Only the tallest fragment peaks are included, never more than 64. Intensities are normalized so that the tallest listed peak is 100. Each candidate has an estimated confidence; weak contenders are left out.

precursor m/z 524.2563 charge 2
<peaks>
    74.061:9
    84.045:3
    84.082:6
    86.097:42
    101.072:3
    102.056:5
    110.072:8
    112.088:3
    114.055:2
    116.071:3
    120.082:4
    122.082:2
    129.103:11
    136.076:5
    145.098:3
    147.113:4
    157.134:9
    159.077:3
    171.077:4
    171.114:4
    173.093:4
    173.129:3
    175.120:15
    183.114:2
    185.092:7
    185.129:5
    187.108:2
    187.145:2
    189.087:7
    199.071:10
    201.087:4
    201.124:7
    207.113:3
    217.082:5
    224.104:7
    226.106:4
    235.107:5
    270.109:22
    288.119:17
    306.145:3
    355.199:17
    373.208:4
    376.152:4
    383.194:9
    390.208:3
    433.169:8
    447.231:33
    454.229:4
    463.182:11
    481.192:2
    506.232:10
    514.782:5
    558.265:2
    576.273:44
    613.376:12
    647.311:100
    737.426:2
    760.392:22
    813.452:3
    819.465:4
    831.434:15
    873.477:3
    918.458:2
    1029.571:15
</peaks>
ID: ESAIAEGGASR
Confidence in the match: 99%
Modified residues: none
Elemental formula: C41H70N14O18
Matched intensity: 64%
Cleavages seen: 8 of 10
From protein: Eukaryotic translation initiation factor 4 gamma 2 (EIF4G2, P78344)
Protein positions: 2-12
Species: Homo sapiens
Observed mass: 1046.498 Da
Fragment annotation: imm. E-H2O 84.045, imm. L/I 86.097, a1 102.056, imm. R-NH3 112.088, internal AI-CO 157.134, internal SA 159.077, internal AE-CO 173.093, y1 175.120, internal AI 185.129, a2 189.087, b2-H2O 199.071, internal AE 201.087, b2 217.082, b3-H2O 270.109, b3 288.119, b4-H2O 383.194, y4 390.208, y5 447.231, b5-H2O 454.229, y6-H2O 558.265, y6 576.273, y7 647.311, y8 760.392, y9 831.434, y10 918.458

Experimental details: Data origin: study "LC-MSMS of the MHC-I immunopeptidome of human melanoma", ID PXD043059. The sample material stems from Homo sapiens. The sample: extract: MHC class I immunoprecipitated peptides. No enzymatic digestion preceded the measurement of these peptides. Mass spectrometer used: orbitrap.